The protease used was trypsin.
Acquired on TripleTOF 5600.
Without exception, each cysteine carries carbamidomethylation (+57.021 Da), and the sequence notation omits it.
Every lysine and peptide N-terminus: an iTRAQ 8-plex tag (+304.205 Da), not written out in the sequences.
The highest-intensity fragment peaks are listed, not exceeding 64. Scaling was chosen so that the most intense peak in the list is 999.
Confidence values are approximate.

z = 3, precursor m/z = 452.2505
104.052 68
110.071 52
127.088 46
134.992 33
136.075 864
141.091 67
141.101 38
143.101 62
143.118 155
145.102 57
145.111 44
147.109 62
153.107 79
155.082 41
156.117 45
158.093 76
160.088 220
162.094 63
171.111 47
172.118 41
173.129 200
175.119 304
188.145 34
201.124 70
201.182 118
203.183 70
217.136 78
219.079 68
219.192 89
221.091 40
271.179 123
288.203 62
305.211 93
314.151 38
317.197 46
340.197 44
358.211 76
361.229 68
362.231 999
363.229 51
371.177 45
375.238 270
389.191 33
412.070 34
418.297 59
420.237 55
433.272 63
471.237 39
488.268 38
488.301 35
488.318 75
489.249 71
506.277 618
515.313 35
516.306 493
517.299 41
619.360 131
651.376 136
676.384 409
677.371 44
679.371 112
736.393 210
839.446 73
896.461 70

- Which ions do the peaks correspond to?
    175.119 y1
  288.203 y2
  375.238 y3
  506.277 y4
  619.360 y5
  676.384 y6
  839.446 y7
  896.461 y8
  362.231 b1
  516.306 b3
  679.371 b4
  736.393 b5
  158.093 y1-NH3
  271.179 y2-NH3
  358.211 y3-NH3
  488.268 y4-H2O
  489.249 y4-NH3
  488.318 a3
  651.376 a4
  127.088 internal PG-CO
  143.118 internal GI-CO
  155.082 internal PG
  171.111 internal GI
  173.129 internal SI-CO
  201.124 internal SI
  219.079 internal MS
  221.091 internal GY
  104.052 imm M
  136.075 imm Y
  305.211 whole tag

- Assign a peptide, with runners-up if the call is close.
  {"GPGYGIMSIR": "99%"}

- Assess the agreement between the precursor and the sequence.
  Theory gives m/z 452.2533; the error is then -6.3 ppm.